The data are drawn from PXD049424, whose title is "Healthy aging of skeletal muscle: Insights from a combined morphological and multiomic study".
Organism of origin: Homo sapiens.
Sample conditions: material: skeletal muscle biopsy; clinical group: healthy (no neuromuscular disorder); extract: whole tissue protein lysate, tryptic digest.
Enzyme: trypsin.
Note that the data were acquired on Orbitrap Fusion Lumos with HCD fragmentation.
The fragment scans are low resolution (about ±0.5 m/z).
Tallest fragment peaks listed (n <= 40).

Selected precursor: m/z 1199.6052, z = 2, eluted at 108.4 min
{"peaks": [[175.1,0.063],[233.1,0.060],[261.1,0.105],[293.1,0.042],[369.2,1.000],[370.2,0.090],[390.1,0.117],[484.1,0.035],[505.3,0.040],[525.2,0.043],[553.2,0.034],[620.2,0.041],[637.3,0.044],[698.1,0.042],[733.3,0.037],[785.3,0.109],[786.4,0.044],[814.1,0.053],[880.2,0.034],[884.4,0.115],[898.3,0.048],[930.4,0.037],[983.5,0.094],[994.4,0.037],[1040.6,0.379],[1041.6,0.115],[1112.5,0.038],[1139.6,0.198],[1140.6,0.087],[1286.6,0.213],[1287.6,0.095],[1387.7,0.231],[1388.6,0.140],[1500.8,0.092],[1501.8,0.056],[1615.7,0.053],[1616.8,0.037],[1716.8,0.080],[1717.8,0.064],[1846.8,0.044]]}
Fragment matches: 369.2 [y3], 1040.6 [y10], 1387.7 [y13], 1286.6 [y12], 1139.6 [y11], 1388.6 [y13 isotope], 390.1 [b3], 884.4 [y8], 1041.6 [y10 isotope], 785.3 [y7], 261.1 [b2], 1287.6 [y12 isotope], 983.5 [y9], 1500.8 [y14], 370.2 [y3 isotope], 1140.6 [y11 isotope], 1716.8 [y16], 1717.8 [y16 isotope], 175.1 [y1], 233.1 [a2], 1501.8 [y14 isotope], 1615.7 [y15], 898.3 [b7], 786.4 [y7 isotope], 525.2 [a4], 1112.5 [b9], 994.4 [b8-NH3], 1616.8 [y15 isotope], 484.1 [y4], 880.2 [b7-H2O], 553.2 [b4]
Putative peptide: FLEYETDLTFVGVVGMLDPPR, 99%
Modified residues: none
Molecular formula: C111H168N24O33S
Cleavages seen: 16 of 20
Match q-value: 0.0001
Protein match: Sarcoplasmic/endoplasmic reticulum calcium ATPase 1 (ATP2A1, O14983)
Species: Homo sapiens